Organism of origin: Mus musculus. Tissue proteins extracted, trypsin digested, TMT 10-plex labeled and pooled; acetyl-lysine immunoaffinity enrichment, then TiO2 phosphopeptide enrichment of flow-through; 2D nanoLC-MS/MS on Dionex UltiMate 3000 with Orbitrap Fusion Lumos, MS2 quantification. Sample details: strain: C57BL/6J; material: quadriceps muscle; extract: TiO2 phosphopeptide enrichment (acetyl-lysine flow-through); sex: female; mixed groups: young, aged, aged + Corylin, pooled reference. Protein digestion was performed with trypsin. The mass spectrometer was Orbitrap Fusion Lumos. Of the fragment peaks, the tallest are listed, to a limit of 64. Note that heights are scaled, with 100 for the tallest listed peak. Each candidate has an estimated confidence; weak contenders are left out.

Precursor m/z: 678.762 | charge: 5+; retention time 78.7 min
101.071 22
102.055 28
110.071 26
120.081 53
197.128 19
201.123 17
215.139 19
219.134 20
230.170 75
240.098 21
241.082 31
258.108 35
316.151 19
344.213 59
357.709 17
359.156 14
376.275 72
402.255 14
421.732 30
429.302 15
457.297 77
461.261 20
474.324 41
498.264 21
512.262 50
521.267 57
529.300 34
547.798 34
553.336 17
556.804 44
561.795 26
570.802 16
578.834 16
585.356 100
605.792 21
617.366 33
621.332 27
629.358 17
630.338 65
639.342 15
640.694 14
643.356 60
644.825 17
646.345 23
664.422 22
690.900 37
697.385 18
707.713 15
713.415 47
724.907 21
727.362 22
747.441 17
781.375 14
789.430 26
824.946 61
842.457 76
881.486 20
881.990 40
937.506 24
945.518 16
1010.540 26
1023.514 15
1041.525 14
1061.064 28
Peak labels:
| m/z | ion |
|---|---|
| 101.071 | imm. Q |
| 102.055 | imm. E |
| 110.071 | imm. H |
| 230.170 | whole tag |
| 240.098 | int. AEG-H2O |
| 258.108 | int. AEG |
| 316.151 | int. ISD |
| 344.213 | b_1 |
| 359.156 | int. TEQ |
| 376.275 | y_1 |
| 429.302 | a_2 |
| 457.297 | b_2 |
| 585.356 | b_3 |
| 713.415 | b_4 |
| 724.907 | y_10 2+ |
| 747.441 | y_4 |
| 789.430 | y_11 2+ |
| 824.946 | y_12 2+ |
| 842.457 | b_5 |
| 881.486 | y_13 2+ |
| 881.990 | y_13 2+ isotope |
| 945.518 | y_14 2+ |
Sequence: [+229.1629]-NLQQEISDLTEQIAEGGK[+72.0211]HIHELEK[+229.1629] (more likely than not)